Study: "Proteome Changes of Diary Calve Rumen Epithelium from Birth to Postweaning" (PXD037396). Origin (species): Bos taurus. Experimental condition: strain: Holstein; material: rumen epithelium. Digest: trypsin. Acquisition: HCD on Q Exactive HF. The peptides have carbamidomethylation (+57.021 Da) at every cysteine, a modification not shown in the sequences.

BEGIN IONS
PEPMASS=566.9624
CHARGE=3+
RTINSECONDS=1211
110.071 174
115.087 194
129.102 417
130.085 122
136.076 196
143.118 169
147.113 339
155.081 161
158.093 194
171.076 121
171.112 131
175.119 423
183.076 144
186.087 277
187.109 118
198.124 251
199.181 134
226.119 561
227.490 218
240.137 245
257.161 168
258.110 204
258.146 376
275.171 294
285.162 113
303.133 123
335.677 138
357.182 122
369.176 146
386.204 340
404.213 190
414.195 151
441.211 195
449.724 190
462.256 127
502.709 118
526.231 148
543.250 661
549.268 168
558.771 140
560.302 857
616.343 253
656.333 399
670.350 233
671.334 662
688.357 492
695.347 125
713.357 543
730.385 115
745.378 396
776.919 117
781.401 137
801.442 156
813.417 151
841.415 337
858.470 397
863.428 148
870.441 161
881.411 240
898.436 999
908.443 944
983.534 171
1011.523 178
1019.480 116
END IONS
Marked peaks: 898.436 = b8, 560.302 = y5, 671.334 = y6-NH3, 543.250 = b4, 713.357 = b6, 688.357 = y6, 129.102 = y1-H2O, 656.333 = b5, 858.470 = y8, 258.146 = y2-NH3, 386.204 = y3-H2O, 147.113 = y1, 841.415 = b7, 275.171 = y2, 186.087 = internal GQ, 881.411 = b8-NH3, 670.350 = y6-H2O, 258.110 = internal EQ, 441.211 = b8-NH3²⁺, 158.093 = internal GQ-CO, 449.724 = b8²⁺, 404.213 = y3, 1011.523 = b9, 143.118 = internal LG-CO, 257.161 = y2-H2O, 870.441 = a8, 801.442 = y7, 414.195 = internal QGVE, 813.417 = a7, 526.231 = b4-NH3, 335.677 = y6-H2O²⁺, 171.112 = internal LG, 695.347 = b6-H2O, 357.182 = b6²⁺, 130.085 = y1-NH3, 285.162 = b2
ID: QREELGQGLQGVEQK
Confidence: 99%
Formula: C70H119N23O26
Matched intensity: 64%
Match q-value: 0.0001
Species: Bos taurus
Measured neutral mass: 1697.865 Da